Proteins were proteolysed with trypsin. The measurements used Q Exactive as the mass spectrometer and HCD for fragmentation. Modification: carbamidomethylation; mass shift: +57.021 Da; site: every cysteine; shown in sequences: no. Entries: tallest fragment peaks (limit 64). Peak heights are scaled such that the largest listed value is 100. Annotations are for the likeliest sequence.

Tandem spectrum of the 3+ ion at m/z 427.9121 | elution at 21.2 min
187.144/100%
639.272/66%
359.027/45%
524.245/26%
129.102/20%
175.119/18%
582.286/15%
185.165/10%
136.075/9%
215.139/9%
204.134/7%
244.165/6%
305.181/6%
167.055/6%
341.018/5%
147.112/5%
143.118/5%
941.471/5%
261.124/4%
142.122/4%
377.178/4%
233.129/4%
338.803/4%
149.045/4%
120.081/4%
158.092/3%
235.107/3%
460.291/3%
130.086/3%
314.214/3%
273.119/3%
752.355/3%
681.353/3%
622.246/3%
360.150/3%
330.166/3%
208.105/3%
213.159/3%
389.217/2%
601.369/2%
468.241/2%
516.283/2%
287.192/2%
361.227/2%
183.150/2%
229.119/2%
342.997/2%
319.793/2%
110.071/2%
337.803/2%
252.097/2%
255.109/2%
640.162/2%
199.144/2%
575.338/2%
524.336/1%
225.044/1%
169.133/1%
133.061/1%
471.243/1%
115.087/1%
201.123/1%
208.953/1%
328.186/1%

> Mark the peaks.
| m/z | ion |
|---|---|
| 129.102 | y1-H2O |
| 130.086 | y1-NH3 |
| 136.075 | Y immonium |
| 147.112 | y1 |
| 185.165 | a2 |
| 204.134 | y2 |
| 213.159 | b2 |
| 305.181 | y3 |
| 468.241 | y4 |
| 471.243 | y9²⁺ |
| 582.286 | y6 |
| 601.369 | b5 |
| 681.353 | y7 |
| 941.471 | y9 |

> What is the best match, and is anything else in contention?
* LVKPYVGGYTGK (confidence 99%)

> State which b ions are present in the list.
b2 and b5.

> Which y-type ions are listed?
y1, y2, y3, y4, y6, y7 and y9.

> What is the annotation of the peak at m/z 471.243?
Identity of m/z 471.243: y9²⁺ - the last 9 residues (PYVGGYTGK), charge 2+.